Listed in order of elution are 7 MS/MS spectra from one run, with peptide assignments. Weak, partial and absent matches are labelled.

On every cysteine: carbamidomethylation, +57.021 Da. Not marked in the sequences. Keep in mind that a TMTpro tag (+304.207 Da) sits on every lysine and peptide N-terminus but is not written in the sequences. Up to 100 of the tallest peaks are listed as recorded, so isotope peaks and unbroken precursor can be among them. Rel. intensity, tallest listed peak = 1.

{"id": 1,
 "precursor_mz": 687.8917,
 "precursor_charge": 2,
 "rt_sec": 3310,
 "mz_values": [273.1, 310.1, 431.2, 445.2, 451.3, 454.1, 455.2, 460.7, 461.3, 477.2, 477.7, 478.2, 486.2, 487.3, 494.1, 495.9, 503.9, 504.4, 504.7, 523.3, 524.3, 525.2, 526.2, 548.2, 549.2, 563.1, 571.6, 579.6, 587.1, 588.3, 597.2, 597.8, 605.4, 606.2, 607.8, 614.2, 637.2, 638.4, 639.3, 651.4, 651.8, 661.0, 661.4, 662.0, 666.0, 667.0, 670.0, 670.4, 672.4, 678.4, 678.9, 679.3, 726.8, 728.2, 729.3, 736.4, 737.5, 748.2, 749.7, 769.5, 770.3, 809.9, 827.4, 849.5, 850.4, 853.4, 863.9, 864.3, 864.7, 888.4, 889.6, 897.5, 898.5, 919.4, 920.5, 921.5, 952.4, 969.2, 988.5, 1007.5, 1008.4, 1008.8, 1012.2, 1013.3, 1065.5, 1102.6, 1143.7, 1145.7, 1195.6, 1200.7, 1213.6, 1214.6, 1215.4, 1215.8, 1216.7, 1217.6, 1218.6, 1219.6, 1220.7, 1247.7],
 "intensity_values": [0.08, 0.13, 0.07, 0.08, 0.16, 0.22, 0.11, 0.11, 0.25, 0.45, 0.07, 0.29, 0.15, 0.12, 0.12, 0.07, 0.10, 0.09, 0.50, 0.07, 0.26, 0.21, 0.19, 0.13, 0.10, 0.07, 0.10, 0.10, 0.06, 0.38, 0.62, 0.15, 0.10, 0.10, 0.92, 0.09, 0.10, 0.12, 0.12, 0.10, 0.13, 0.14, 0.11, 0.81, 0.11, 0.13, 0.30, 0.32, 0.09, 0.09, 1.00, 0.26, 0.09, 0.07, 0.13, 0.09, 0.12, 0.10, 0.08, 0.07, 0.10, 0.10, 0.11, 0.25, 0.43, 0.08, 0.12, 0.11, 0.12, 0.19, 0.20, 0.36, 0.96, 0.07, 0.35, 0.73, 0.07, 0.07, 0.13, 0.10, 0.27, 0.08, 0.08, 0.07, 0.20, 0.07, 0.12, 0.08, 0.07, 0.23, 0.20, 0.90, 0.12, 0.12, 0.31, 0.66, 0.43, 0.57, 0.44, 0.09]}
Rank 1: GDAGPGEVLVR isolated at M+1
Probability: 0.40
Could also be: n/a
Labelled peaks: 486.2 is y4, 672.4 is y6, 769.5 is y7, 897.5 is y9, 477.2 is b2, 548.2 is b3, 605.4 is b4, 888.4 is b7, 678.4 is prec-H2O^2+

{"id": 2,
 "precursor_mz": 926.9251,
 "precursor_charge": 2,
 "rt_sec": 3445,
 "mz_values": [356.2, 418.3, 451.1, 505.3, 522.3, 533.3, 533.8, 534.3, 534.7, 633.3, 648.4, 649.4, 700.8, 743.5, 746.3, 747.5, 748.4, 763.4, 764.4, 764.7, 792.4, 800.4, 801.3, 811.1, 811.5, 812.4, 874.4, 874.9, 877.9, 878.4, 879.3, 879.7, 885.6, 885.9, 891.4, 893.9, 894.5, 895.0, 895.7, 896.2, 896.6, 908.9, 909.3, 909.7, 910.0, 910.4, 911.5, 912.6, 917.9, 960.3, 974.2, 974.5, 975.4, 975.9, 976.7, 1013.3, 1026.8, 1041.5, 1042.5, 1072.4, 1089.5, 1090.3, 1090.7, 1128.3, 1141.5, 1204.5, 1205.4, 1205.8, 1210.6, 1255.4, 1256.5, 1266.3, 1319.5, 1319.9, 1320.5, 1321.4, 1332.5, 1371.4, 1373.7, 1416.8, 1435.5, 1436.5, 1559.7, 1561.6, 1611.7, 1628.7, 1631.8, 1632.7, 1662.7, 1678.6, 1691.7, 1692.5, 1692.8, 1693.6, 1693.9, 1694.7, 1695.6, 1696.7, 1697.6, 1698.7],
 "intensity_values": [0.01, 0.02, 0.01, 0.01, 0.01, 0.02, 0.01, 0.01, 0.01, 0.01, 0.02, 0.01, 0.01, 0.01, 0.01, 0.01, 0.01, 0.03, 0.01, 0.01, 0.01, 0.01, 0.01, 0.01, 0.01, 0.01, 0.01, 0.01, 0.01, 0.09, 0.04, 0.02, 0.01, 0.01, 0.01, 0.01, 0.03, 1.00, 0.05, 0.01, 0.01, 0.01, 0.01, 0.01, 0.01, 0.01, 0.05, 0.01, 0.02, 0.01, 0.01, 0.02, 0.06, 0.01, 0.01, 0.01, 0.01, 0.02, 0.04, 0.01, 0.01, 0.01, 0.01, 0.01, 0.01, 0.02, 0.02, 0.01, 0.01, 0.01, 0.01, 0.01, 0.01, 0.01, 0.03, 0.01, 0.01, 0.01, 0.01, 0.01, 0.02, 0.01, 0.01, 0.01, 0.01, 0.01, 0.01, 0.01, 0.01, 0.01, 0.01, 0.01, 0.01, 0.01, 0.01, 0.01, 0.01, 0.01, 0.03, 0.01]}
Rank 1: LDDDDYPAYTM(ox)GR isolated at M+1
Probability: 0.90
Could also be: n/a
Labelled peaks: 974.5 is y8, 1204.5 is y10, 648.4 is b3, 763.4 is b4, 878.4 is b5, 649.4 is b3 isotope, 764.4 is b4 isotope, 879.3 is b5 isotope

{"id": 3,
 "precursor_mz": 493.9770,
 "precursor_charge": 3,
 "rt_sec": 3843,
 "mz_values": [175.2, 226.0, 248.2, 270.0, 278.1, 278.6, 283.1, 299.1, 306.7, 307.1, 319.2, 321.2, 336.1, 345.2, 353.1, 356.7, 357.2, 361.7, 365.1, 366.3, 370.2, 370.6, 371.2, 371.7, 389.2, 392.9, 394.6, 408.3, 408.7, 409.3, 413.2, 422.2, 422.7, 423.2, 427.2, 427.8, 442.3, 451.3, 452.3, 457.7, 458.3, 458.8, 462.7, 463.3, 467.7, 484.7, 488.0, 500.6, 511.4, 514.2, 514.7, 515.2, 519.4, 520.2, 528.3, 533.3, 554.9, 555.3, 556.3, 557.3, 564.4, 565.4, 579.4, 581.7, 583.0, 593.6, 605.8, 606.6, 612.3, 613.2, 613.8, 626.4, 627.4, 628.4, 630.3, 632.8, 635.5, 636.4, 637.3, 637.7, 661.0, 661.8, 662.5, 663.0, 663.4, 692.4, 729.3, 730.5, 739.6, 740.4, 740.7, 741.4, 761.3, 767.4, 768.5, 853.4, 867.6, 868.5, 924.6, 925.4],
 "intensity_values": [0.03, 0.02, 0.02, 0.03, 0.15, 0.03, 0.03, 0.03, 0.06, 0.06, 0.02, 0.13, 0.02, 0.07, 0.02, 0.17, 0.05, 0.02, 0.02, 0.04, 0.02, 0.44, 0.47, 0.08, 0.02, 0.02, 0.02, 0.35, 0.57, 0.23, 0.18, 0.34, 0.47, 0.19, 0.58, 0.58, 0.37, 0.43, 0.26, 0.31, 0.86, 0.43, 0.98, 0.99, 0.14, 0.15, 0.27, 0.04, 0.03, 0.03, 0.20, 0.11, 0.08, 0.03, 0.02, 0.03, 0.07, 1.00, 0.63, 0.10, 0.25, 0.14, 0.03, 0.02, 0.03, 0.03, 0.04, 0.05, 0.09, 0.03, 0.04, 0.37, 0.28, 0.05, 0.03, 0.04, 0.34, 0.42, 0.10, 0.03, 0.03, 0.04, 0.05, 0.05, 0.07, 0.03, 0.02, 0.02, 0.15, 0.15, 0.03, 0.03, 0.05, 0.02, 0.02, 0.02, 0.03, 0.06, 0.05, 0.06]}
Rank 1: HIGQLAPLVAR isolated at M+1
Probability: 0.99
Could also be: n/a
Labelled peaks: 175.2 is y1, 345.2 is y3, 458.3 is y4, 626.4 is y6, 739.6 is y7, 867.6 is y8, 519.4 is y10^2+, 442.3 is b1, 612.3 is b3, 427.2 is b5^2+, 278.1 is y5^2+ or b2^2+, 370.6 is y7^2+ or b4^2+, 462.7 is y9^2+ or b6^2+, 555.3 is y5 or b2, 488.0 is prec-H2O^3+, 613.2 is b3 isotope

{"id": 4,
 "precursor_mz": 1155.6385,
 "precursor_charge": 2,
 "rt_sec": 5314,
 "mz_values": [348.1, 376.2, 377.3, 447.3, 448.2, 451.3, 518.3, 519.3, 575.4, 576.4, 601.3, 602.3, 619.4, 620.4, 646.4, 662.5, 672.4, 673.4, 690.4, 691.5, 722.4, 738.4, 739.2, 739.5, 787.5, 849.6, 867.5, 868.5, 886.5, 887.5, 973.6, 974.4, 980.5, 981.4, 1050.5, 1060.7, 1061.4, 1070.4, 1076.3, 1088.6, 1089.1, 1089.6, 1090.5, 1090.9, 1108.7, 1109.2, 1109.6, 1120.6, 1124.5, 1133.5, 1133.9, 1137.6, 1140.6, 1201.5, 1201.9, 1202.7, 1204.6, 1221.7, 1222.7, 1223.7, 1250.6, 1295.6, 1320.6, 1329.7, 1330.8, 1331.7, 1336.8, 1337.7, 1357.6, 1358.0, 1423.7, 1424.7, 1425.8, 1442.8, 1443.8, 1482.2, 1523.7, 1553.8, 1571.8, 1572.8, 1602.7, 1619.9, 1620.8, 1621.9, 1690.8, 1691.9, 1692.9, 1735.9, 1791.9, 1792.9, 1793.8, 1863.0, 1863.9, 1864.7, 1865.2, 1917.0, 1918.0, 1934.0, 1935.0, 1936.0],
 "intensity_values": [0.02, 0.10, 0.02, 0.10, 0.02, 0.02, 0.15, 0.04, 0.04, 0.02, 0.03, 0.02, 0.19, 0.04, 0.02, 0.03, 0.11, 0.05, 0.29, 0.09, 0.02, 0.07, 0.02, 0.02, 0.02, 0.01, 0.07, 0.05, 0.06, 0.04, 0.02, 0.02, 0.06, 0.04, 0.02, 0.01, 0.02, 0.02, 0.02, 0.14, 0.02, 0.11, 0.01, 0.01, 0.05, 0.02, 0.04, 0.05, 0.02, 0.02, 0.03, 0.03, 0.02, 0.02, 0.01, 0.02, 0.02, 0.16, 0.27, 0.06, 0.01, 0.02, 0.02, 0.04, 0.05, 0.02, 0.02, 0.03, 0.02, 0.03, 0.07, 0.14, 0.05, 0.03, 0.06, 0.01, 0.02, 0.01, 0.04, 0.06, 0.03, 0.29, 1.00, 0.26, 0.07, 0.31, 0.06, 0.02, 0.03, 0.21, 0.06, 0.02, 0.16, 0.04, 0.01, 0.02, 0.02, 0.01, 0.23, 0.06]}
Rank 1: AAATAPVSDLQIEYSLISR isolated at M+1
Probability: 0.98
Could also be: n/a
Labelled peaks: 575.4 is y5, 738.4 is y6, 867.5 is y7, 980.5 is y8, 1108.7 is y9, 1221.7 is y10, 1336.8 is y11, 1423.7 is y12, 1619.9 is y14, 1690.8 is y15, 1791.9 is y16, 1863.0 is y17, 376.2 is b1, 447.3 is b2, 518.3 is b3, 619.4 is b4, 690.4 is b5, 886.5 is b7, 973.6 is b8, 1088.6 is b9, 1329.7 is b11, 1442.8 is b12, 1571.8 is b13, 1935.0 is b16, 1602.7 is y14-NH3, 601.3 is b4-H2O, 672.4 is b5-H2O, 1424.7 is b12-H2O, 1918.0 is b16-NH3, 662.5 is a5, 377.3 is b1 isotope, 448.2 is b2 isotope, 519.3 is b3 isotope, 576.4 is y5 isotope, 620.4 is b4 isotope, 673.4 is b5-H2O isotope, 691.5 is b5 isotope, 739.2 is y6 isotope, 887.5 is b7 isotope, 981.4 is y8 isotope, 1936.0 is b16 isotope

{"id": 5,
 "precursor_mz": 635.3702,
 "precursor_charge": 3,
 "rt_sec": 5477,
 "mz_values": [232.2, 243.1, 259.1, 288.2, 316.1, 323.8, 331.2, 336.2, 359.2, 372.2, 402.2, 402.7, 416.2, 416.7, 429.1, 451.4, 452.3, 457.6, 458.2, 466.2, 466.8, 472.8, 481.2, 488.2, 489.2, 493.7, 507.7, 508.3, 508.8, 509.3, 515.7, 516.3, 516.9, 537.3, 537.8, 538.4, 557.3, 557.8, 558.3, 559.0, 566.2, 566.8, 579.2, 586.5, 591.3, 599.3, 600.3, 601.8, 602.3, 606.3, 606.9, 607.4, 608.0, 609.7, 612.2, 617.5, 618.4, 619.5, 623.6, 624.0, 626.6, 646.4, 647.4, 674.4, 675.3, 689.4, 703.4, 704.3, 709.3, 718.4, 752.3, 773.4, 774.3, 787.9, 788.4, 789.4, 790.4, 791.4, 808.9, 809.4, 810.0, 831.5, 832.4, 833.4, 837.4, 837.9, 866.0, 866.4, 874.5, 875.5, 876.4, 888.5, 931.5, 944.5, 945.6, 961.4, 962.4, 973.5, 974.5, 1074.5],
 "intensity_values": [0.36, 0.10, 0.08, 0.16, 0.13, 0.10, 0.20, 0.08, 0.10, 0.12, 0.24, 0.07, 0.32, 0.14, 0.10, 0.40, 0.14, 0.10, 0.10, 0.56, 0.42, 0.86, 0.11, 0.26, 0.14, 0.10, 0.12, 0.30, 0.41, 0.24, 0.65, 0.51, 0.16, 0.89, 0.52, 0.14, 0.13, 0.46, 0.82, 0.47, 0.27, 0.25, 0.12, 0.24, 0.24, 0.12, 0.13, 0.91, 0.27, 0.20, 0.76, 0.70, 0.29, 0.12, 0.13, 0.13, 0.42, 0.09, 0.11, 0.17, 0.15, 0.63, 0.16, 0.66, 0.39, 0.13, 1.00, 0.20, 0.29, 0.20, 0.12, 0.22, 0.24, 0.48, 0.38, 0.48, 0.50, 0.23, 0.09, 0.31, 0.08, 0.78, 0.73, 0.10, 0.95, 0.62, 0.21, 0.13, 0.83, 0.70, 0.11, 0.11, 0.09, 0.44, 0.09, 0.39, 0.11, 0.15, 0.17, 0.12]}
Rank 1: VLTANQVTVWEALR
Probability: 0.90
Could also be: n/a
Labelled peaks: 288.2 is y2, 359.2 is y3, 488.2 is y4, 674.4 is y5, 773.4 is y6, 874.5 is y7, 973.5 is y8, 259.1 is b2^2+, 618.4 is b3, 689.4 is b4, 402.7 is b5^2+, 931.5 is b6, 515.7 is b7^2+, 566.2 is b8^2+, 809.4 is b12^2+, 619.5 is b3 isotope

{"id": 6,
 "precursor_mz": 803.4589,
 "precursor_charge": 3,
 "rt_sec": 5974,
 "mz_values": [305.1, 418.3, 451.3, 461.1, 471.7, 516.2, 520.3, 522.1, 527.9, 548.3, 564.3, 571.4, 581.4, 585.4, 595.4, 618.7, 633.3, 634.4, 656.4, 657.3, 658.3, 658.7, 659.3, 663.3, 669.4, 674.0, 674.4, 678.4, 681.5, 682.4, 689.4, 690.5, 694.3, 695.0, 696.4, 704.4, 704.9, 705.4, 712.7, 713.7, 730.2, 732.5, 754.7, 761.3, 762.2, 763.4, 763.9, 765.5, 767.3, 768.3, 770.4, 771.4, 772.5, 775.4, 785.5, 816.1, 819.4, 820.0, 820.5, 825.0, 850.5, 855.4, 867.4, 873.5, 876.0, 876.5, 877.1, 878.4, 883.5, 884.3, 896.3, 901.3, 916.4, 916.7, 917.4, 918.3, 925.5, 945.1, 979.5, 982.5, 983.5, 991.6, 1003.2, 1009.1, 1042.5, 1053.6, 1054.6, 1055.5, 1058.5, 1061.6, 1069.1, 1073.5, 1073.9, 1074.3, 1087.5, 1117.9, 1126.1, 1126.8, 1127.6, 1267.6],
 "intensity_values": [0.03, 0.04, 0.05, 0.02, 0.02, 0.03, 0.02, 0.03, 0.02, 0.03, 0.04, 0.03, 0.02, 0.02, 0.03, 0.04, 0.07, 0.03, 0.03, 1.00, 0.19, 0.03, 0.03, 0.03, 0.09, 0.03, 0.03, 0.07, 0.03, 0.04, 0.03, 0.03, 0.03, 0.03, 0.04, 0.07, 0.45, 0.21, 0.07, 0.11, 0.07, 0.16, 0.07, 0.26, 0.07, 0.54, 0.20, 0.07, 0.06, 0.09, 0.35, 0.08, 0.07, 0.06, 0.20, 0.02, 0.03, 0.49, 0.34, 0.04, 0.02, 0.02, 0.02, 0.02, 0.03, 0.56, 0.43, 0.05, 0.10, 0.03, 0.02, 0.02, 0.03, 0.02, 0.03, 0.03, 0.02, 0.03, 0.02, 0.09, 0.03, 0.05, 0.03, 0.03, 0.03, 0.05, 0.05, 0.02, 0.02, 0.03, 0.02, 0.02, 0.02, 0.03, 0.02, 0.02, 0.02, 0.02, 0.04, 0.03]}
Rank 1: AAWQPPVSLTAVLLPADQAR
Probability: 0.90
Could also be: n/a
Labelled peaks: 657.3 is y6, 770.4 is y7, 883.5 is y8, 982.5 is y9, 1053.6 is y10, 633.3 is b3, 761.3 is b4, 1054.6 is b7, 713.7 is b11^2+, 763.4 is b12^2+, 820.0 is b13^2+, 876.5 is b14^2+, 704.9 is b11-H2O^2+, 658.3 is y6 isotope, 762.2 is b4 isotope, 771.4 is y7 isotope, 983.5 is y9 isotope, 1055.5 is b7 isotope

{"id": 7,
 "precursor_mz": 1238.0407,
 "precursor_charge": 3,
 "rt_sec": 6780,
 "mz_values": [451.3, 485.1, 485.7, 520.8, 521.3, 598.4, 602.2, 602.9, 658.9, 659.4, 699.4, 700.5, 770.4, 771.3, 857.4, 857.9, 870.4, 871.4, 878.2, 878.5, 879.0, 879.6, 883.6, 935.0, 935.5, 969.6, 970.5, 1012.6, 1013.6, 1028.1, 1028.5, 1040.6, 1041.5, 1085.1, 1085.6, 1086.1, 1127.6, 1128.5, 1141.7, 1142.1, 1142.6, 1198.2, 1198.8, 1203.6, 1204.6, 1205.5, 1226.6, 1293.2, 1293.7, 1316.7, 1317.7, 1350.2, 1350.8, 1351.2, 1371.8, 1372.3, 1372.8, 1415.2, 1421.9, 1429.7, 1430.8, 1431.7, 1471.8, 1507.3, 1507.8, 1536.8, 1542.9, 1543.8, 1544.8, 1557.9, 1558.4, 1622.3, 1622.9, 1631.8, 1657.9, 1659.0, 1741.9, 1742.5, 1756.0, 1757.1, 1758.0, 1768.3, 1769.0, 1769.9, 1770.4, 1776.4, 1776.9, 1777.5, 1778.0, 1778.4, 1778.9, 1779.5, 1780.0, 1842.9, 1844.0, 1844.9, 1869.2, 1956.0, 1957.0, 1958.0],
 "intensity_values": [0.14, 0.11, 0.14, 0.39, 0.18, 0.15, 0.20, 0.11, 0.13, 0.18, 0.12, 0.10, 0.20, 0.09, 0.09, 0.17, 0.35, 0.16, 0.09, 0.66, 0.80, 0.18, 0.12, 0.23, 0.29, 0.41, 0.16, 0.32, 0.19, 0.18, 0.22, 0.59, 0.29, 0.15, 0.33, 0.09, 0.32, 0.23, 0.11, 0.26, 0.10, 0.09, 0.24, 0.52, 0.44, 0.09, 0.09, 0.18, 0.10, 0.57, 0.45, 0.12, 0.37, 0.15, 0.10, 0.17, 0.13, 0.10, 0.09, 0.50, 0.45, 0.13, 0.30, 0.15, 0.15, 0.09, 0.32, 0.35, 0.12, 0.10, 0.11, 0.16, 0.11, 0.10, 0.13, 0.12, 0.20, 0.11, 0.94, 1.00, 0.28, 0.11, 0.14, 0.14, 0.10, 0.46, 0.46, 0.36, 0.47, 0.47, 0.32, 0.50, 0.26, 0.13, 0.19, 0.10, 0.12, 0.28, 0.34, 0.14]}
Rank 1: STFTEVAYLLIN(deam)GELPKVDELATFK
Probability: 0.90
Could also be: n/a
Labelled peaks: 451.3 is y1, 598.4 is y2, 699.4 is y3, 770.4 is y4, 883.6 is y5, 1012.6 is y6, 1127.6 is y7, 1226.6 is y8, 1659.0 is y9, 1756.0 is y10, 878.5 is y10^2+, 1869.2 is y11, 1085.6 is y14^2+, 1142.1 is y15^2+, 1198.8 is y16^2+, 1372.3 is y19^2+, 1421.9 is y20^2+, 1536.8 is y22^2+, 870.4 is b5, 969.6 is b6, 1040.6 is b7, 1203.6 is b8, 1316.7 is b9, 1429.7 is b10, 1542.9 is b11, 1657.9 is b12, 857.9 is b13^2+, 1844.0 is b14, 1293.2 is b18^2+, 1350.8 is b19^2+, 1415.2 is b20^2+, 1471.8 is b21^2+, 1507.3 is b22^2+, 1557.9 is b23^2+, 1631.8 is b24^2+, 771.3 is y4 isotope, 871.4 is b5 isotope, 970.5 is b6 isotope, 1013.6 is y6 isotope, 1041.5 is b7 isotope, 1128.5 is y7 isotope, 1204.6 is b8 isotope, 1317.7 is b9 isotope, 1430.8 is b10 isotope, 1543.8 is b11 isotope, 1757.1 is y10 isotope, 1844.9 is b14 isotope

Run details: The sample was taken from Streptomyces formicae. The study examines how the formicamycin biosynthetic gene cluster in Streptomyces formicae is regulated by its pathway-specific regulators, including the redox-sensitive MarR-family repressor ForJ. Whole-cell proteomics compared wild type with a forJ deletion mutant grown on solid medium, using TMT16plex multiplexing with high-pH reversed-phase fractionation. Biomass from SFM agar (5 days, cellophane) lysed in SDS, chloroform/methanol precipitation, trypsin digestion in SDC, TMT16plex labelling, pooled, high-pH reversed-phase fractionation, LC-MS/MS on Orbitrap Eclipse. The sample: material: whole-cell biomass; medium: SFM agar; time: 5 days growth. Proteolysis was carried out with trypsin. Instrument: Orbitrap Eclipse, CID. MS2 resolution: low (0.5 m/z tolerance).